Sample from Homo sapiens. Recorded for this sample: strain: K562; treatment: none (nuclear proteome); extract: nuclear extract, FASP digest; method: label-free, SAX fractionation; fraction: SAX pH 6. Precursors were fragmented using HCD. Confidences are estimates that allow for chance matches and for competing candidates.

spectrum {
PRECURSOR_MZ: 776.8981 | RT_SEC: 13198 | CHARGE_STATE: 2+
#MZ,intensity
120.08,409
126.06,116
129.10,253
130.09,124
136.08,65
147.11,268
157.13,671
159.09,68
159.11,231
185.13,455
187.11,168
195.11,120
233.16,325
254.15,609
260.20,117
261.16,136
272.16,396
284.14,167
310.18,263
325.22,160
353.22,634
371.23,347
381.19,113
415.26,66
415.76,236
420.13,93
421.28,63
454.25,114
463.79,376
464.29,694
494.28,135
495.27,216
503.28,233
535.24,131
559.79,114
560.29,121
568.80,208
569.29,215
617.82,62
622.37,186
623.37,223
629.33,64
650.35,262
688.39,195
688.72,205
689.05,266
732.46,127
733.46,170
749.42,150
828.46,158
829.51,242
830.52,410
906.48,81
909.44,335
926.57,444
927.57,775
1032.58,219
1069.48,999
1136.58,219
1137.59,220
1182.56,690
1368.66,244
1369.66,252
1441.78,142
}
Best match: AISVIC(cam)C(cam)VFNELK 0.99
Modified residues: carbamidomethylation on C6 and carbamidomethylation on C7 | Formula: C68H113N17O20S2 | Calculated mass: 1551.7789 Da | Error: +1.8 ppm | Taxon: Homo sapiens | Observed mass: 1551.782 Da | Stretches of unproven order: A1-I2, N10-E11
Explained peaks: 120.08 -> imm(F) | 129.10 -> y1-H2O | 130.09 -> y1-NH3 | 147.11 -> y1 | 157.13 -> a2 | 159.11 -> internal SV-CO | 185.13 -> b2 | 187.11 -> internal SV | 254.15 -> b3-H2O | 260.20 -> y2 | 272.16 -> b3 | 353.22 -> b4-H2O | 371.23 -> b4 | 420.13 -> internal C(cam)C(cam)V | 503.28 -> y4 | 535.24 -> y8^2 | 650.35 -> y5 | 749.42 -> y6 | 909.44 -> y7 | 1069.48 -> y8 | 1182.56 -> y9 | 1368.66 -> y11 | 1369.66 -> y11 iso1